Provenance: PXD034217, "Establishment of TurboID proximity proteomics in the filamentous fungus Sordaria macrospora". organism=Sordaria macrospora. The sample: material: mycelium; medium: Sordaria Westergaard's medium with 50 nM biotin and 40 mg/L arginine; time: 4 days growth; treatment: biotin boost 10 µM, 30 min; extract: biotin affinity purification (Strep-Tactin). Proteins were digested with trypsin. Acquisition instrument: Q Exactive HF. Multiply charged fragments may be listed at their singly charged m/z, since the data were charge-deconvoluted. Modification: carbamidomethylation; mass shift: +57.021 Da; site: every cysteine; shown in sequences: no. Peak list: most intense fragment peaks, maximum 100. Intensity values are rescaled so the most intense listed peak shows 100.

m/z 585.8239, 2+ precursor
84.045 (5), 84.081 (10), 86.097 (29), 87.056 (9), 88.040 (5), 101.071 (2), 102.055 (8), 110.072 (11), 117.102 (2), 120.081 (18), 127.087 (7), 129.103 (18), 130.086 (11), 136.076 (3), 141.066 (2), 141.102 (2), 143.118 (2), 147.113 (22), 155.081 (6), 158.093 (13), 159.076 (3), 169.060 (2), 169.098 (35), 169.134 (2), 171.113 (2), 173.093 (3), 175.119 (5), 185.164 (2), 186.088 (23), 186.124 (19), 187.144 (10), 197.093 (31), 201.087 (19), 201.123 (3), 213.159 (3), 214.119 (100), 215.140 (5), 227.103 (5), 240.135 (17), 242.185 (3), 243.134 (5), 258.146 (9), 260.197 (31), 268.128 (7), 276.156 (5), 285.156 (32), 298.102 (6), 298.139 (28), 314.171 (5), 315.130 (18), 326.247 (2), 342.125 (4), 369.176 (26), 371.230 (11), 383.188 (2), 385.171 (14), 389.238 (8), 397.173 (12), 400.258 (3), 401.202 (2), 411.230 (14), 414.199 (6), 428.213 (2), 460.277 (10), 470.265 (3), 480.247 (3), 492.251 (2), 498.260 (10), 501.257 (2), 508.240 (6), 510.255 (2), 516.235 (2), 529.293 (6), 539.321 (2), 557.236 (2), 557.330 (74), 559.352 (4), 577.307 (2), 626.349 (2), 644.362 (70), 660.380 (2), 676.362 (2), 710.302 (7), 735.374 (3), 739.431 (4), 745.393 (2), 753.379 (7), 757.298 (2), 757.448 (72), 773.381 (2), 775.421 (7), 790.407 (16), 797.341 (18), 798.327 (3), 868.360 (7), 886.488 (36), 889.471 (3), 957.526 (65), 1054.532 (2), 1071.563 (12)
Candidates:
- VNAELSPAELK - 0.99
Modified residues: none
Error: +3.5 ppm
Bond coverage: 10 of 10
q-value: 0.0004
Source protein: Kinesin-like protein (SMACR_04781, A0A8S9A8R2)
Location: 333-343
Residues whose order the peaks leave open: none
Interpreted peaks: y1 147.113 | y2 260.197 | y3 389.238 | y4 460.277 | y5 557.330 | y6 644.362 | y7 757.448 | y8 886.488 | y9 957.526 | y10 1071.563 | b2 214.119 | b3 285.156 | b4 414.199 | y1-H2O 129.103 | y1-NH3 130.086 | y2-H2O 242.185 | y3-H2O 371.230 | y5-H2O 539.321 | y6-H2O 626.349 | y6-NH3 2+ 314.171 | y7-H2O 739.431 | y9-H2O 2+ 470.265 | b2-NH3 197.093 | b3-NH3 268.128 | b4-NH3 397.173 | b5-NH3 510.255 | a2 186.124 | parent-NH3 2+ 577.307 | int. PA-CO 141.102 | int. NA-CO 158.093 | int. PA 169.098 | int. AE-CO 173.093 | int. NA 186.088 | int. AE 201.087 | int. LS 201.123 | int. EL-CO 215.140 | int. EL 243.134 | int. PAE 298.139 | int. NAE 315.130 | int. SPAE 385.171 | int. AELS 401.202 | int. NAEL 428.213 | imm. E-H2O 84.045 | imm. K-NH3 84.081 | imm. L/I 86.097 | imm. N 87.056 | imm. E 102.055